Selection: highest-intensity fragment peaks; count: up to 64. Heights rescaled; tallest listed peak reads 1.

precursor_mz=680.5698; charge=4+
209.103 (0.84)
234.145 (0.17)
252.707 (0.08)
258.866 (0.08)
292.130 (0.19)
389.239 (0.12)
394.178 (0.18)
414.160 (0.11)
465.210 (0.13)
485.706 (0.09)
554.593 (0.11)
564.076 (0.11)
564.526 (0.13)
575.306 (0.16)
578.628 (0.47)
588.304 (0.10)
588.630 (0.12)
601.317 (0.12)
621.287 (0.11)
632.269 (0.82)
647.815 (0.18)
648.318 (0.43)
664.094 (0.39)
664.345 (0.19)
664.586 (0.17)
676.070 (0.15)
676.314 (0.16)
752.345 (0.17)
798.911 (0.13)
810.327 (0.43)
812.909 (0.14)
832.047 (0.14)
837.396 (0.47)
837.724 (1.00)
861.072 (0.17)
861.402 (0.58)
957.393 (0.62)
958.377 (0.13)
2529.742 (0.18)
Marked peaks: 234.145 [y2], 394.178 [y3], 465.210 [y4], 810.327 [y7], 957.393 [y8], 837.396 [y22^3], 861.072 [y23^3], 209.103 [b2], 601.317 [b11^2], 812.909 [b15^2], 676.070 [p-NH3^4], 837.724 [y22^3 13C], 861.402 [y23^3 13C]
Best hit: HAGSLINHRQSHQTGHFGC(+57.02)QAC(+57.02)SK via the M+1 peak [strong, 90%]
Modifications: carbamidomethylation on C19 and carbamidomethylation on C22
Elemental formula: C111H172N42O35S2
Calculated monoisotopic mass: 2717.2412 Da
From protein: Zinc finger protein 646 (ZNF646, O15015)
Position in protein: 1214-1237
Order not fixed by the main ion series: G3-S11, H12-G15, G18-Q20, S23-K24

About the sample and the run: The material is from Homo sapiens. The sample: strain: U2OS; treatment: hydroxyurea; time: 24 h; extract: His10-SUMO-2 conjugate purification (denaturing). Protease: trypsin. Precursor fragmentation: HCD.